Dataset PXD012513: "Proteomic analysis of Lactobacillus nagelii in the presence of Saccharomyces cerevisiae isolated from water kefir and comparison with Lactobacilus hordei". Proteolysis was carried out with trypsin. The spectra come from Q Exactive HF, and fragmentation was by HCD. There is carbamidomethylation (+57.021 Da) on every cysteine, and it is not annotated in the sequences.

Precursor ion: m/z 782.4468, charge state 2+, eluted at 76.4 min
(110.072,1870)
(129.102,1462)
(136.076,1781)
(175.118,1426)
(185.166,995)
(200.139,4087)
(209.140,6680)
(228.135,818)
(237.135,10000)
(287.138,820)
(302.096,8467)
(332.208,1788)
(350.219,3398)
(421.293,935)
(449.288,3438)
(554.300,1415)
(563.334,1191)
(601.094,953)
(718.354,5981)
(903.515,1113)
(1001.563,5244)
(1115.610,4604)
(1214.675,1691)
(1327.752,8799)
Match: HVLVNPTILSESVR
Confidence in the match: very likely, 90%
Also possible: -
Modifications: none
Precursor error: +0.6 ppm
Share of listed intensity explained: 65%
Bond coverage: 5 of 13
Protein match: Peptide deformylase (def, A0A3Q8CYS6)
Protein positions: 88-101
Observed mass: 1562.879 Da
Assignments: 110.072 is imm H, 175.118 is y1, 209.140 is a2, 237.135 is b2, 332.208 is b3-H2O, 350.219 is b3, 421.293 is a4, 449.288 is b4, 563.334 is b5, 1001.563 is y9, 1115.610 is y10, 1214.675 is y11, 1327.752 is y12